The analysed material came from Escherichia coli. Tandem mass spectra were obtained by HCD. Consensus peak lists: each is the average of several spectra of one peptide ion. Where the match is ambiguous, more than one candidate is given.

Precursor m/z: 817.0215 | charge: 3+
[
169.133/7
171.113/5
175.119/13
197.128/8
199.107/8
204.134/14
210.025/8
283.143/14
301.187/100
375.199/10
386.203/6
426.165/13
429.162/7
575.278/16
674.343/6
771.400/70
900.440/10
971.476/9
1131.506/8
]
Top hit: YFDIADEYATEC[+57.0215]AEPVAEAER
Chance of being right: 90%
Alternative assignments: none found
Mods: carbamidomethylation on C12; Elemental formula: C106H153N25O40S; Backbone bonds with an ion: 9 of 20; Protein match: Uncharacterized protein YmjA (ymjA, P0ACV8); Residues: 9-29; Taxon: Escherichia coli; Order taken from the database: Y1-D3, I4-E11, A17-E18, A19-E20
Fragment annotation: 771.400 is y7; 575.278 is y5; 283.143 is a2; 426.165 is b3; 175.119 is y1; 900.440 is y8; 375.199 is y3; 971.476 is y9; 1131.506 is y10; 197.128 is PV internal; 169.133 is PV-CO internal; 386.203 is y7(2+); 674.343 is y6; 171.113 is VA internal